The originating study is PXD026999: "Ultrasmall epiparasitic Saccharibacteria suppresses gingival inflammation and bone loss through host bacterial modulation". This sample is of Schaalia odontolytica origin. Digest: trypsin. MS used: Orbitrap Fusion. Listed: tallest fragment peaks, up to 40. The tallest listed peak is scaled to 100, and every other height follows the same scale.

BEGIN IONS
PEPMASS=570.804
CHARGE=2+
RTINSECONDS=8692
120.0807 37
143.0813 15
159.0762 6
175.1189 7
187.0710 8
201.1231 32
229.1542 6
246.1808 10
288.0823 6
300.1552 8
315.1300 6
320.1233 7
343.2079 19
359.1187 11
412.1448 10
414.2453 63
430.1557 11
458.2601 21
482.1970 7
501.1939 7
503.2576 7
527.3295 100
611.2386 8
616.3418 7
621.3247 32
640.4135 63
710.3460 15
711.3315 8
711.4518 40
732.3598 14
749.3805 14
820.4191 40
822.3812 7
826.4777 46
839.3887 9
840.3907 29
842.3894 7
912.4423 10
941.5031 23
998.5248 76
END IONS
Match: AAGDDALIAPAR (confident)
Elemental formula: C48H81N15O17
Calculated mass: 1139.5935 Da
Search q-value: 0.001
From protein: Phosphate acetyltransferase (APY09_00590, A0A0V8RXV1)
Position in protein: 59-70
Observed mass: 1139.593 Da
Ion assignments:
143.0813 b2
159.0762 internal DA-CO
175.1189 y1
187.0710 internal DA
288.0823 internal GDD
300.1552 internal DAL
315.1300 b4
343.2079 y3
359.1187 internal AGDD
412.1448 b5-H2O
414.2453 y4
430.1557 b5
501.1939 b6
527.3295 y5
640.4135 y6
711.4518 y7
826.4777 y8
941.5031 y9
998.5248 y10